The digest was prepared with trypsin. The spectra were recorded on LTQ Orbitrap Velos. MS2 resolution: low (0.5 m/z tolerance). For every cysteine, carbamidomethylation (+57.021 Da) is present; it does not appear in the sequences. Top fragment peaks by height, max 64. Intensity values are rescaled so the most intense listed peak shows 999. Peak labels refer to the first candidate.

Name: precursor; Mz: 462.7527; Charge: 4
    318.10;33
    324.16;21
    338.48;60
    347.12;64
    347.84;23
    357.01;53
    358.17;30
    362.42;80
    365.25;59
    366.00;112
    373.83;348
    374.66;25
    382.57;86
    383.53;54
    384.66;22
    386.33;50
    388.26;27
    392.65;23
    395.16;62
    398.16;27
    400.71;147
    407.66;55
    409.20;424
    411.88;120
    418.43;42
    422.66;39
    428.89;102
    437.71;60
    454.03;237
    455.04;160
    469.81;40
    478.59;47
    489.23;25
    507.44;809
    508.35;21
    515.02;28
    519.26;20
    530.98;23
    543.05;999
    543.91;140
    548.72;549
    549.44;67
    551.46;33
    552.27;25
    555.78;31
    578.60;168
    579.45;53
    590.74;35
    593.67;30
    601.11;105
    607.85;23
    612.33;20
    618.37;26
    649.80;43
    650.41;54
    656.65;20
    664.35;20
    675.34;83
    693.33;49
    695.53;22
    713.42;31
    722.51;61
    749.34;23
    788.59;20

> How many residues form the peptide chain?
The peptide has 17 residues.

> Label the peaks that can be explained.
388.26 → y3 +LKK
507.44 → y9++
543.05 → y10++ +A
578.60 → y11++ +A
428.89 → y12+++ +Q
548.72 → y15+++ +TMQ
693.33 → b6
675.34 → b6-H2O
409.20 → b8-H2O++ or a4

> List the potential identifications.
GFTMQQAAGLRPSDLKK (0.99)